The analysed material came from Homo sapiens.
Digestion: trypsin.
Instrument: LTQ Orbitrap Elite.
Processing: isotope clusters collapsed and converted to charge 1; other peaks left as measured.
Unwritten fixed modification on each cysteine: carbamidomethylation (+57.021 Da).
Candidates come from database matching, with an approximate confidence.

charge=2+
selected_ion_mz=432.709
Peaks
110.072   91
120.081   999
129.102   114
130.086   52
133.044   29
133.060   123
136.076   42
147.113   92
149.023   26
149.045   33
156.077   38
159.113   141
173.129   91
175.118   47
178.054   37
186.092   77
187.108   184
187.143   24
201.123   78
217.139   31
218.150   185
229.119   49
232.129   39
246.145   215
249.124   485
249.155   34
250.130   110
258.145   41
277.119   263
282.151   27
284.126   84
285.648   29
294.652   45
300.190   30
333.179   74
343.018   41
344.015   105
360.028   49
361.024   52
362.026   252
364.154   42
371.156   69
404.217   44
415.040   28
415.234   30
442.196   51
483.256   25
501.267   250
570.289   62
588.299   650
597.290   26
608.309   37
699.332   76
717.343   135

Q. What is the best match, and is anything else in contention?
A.
1) FESPADAK (confidence 99%)

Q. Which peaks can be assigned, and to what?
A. 120.08 -> imm(F), 129.10 -> y1-H2O, 130.09 -> y1-NH3, 147.11 -> y1, 201.12 -> y2-NH3, 218.15 -> y2, 249.12 -> a2, 277.12 -> b2, 284.13 -> internal PAD, 285.65 -> y6-H2O^2, 294.65 -> y6^2, 333.18 -> y3, 364.15 -> b3, 371.16 -> internal SPAD, 404.22 -> y4, 483.26 -> y5-H2O, 501.27 -> y5, 570.29 -> y6-H2O, 588.30 -> y6, 699.33 -> y7-H2O, 717.34 -> y7

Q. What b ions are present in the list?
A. b2 and b3.

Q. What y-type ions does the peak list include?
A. y1, y2, y3, y4, y5, y6 and y7.